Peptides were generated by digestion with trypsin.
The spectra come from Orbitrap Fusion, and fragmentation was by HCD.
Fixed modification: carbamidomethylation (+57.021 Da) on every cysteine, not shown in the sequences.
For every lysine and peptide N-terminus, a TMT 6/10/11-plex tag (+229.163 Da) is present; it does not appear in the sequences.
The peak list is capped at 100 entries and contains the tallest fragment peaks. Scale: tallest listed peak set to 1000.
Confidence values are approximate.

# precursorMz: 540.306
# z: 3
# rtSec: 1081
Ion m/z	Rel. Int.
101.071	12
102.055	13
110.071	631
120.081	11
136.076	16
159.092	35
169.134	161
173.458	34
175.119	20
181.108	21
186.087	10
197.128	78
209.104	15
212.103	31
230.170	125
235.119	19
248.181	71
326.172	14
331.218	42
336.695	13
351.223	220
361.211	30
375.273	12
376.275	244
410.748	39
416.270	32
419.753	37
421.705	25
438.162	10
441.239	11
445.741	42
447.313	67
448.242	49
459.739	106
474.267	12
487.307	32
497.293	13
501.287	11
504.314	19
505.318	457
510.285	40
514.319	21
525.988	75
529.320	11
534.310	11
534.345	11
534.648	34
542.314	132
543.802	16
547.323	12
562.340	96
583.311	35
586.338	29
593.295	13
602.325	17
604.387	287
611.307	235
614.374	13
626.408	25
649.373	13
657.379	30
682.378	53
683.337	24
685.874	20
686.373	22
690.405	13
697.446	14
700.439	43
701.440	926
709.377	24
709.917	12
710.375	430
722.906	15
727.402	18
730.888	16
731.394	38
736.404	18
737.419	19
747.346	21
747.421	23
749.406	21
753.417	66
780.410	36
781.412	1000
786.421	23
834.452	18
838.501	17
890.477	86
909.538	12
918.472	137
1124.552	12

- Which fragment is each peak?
  y1 +K = 376.275; y2 +E = 505.318; y3 +V = 604.387; y4 +P = 701.440; y4^2 = 351.223; y5 +H = 838.501; y5^2 = 419.753; y6 +A = 909.538; y8^2 +YV = 586.338; b1 +M = 361.211; b2 +S = 448.242; b3 +Y = 611.307; b4 +V = 710.375; b5 +A = 781.412; b6 +H = 918.472; b6^2 = 459.739; y2-H2O = 487.307; y5-H2O^2 = 410.748; b3-H2O = 593.295; a3 = 583.311; a4 = 682.378; a5 = 753.417; a6 = 890.477; int. PV-CO = 169.134; int. AH-CO = 181.108; int. PV = 197.128; int. AH = 209.104; int. HP = 235.119; int. PVE = 326.172; immonium E = 102.055; immonium H = 110.071; immonium Y = 136.076; cleaved tag = 230.170

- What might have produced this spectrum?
  MSYVAHPVEK (high, 99%)